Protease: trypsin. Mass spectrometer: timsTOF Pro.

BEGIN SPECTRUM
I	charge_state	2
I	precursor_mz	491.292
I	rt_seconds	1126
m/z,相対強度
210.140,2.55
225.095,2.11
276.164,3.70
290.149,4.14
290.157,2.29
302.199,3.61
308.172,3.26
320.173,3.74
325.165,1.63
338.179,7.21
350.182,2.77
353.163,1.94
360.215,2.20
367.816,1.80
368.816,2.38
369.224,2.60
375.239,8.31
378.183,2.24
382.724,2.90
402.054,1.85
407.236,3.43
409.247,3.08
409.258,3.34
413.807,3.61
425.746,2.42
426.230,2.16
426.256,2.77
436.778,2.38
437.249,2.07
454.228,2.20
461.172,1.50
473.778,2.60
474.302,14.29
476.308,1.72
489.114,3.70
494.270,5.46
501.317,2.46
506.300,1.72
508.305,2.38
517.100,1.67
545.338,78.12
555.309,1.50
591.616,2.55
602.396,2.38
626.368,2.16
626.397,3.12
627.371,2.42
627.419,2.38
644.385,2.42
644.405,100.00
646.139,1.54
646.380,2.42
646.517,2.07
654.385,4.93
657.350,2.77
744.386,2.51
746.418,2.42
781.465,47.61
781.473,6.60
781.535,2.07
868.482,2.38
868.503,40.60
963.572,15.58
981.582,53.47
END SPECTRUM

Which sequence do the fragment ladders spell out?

The precursor, m/z 491.292 with charge state 2+, has neutral mass 980.569 Da.

y-ion series, C-terminus onward, starting at 19.018 (water plus a proton):
y2 276.164: +257.146 = tentatively E + K, or R + T, order unknown
y3 375.239: +99.075 = V
y4 474.302: +99.063 = V
y5 545.338: +71.036 = A
y6 644.405: +99.067 = V
y7 781.465: +137.060 = H
y8 868.503: +87.038 = S
Taking the last y ion from MH+ leaves 113.07 = L/I

b series | from N-terminus | start H+ (1.007):
b 338.179: +337.172 = an unresolved gap
b 437.249: +99.070 = V

The steps fix LSHVAVV[257.146 Da], where a mass stands for residues that they leave open. Leu and Ile weigh the same, so both are written L.

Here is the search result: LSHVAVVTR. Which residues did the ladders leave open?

The gap of 257.146 is TR, calculated 257.149.
The peptide's calculated mass is 980.577 Da.

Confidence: 0.99
Identified fragments:
mz,ion
225.10,SH internal
276.16,y2
308.17,HVA internal
320.17,b3-H2O
338.18,b3
375.24,y3
382.72,y7-NH3++
407.24,HVAV internal
425.75,y8-H2O++
437.25,b4
474.30,y4
545.34,y5
626.40,y6-H2O
627.37,y6-NH3
644.41,y6
781.47,y7
868.50,y8
981.58,prec